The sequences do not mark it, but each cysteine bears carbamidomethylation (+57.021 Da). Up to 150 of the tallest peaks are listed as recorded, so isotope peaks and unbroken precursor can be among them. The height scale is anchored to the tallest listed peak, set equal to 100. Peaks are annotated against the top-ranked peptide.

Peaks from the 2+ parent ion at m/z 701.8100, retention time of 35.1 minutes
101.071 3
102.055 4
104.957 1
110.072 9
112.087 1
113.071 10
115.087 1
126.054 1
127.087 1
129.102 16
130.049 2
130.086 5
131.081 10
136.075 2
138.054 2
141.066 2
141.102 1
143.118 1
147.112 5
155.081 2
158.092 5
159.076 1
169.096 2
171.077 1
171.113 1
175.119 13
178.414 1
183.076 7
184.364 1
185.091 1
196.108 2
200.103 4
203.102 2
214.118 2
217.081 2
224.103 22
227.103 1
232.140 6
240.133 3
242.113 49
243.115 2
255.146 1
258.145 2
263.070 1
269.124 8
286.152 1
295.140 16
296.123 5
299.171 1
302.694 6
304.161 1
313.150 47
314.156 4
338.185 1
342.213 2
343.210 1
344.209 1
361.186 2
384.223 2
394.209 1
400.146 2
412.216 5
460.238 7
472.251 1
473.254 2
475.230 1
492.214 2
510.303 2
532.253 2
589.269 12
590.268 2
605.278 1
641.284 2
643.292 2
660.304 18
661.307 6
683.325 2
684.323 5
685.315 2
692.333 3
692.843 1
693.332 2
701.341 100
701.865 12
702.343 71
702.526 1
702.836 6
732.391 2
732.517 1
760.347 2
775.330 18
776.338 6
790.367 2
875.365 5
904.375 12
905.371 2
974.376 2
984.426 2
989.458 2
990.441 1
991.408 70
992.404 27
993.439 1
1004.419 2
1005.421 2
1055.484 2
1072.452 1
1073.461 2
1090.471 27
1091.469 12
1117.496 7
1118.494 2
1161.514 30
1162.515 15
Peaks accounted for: 175.119 y1 +R; 232.140 y2 +G; 361.186 y3 +E; 475.230 y4 +N; 532.253 y5 +G; 589.269 y6 +G; 660.304 y7 +A; 775.330 y8 +D; 904.375 y9 +E; 991.408 y10 +S; 1090.471 y11 +V; 1161.514 y12 +A; 242.113 b2 +(ac)-AQ; 313.150 b3 +A; 412.216 b4 +V; 158.092 y1-NH3; 974.376 y10-NH3; 1072.452 y11-H2O; 1073.461 y11-NH3; 224.103 b2-H2O; 295.140 b3-H2O; 296.123 b3-NH3; 394.209 b4-H2O; 214.118 a2; 384.223 a4; 143.118 int. AV-CO; 171.113 int. AV; 200.103 int. QA; 217.081 int. SE; 240.133 int. AVS-H2O; 258.145 int. AVS; 299.171 int. QAV; 101.071 immonium Q; 102.055 immonium E; 112.087 immonium R-NH3; 243.115 b2 isotope; 314.156 b3 isotope; 590.268 y6 isotope; 661.307 y7 isotope; 776.338 y8 isotope; 905.371 y9 isotope; 992.404 y10 isotope; 1091.469 y11 isotope; 1162.515 y12 isotope
Peptide: (ac)-AQAVSEDAGGNEGR
Reliability: 99%
Modified residues: acetylation on the N-terminus
Formula: C54H87N19O25
Monoisotopic mass: 1401.6120 Da
Precursor error: -4.7 ppm
Explained intensity: 55%
Cleavages seen: 12 of 13
Organism: Homo sapiens
Stretches of unproven order: A1-Q2

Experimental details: Material from Homo sapiens was analysed. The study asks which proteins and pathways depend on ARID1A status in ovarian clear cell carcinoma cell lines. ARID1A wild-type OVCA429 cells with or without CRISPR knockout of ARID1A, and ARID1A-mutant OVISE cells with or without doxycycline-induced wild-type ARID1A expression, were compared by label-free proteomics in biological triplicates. Sample details: strain: OVISE; material: cultured cells; genotype: ARID1A mutant with tet-inducible wild-type ARID1A; treatment: vehicle (DMSO); time: 96 h; medium: RPMI 1640 with 10% fetal calf serum. Peptides were produced with trypsin as the protease. The spectra were recorded with HCD fragmentation.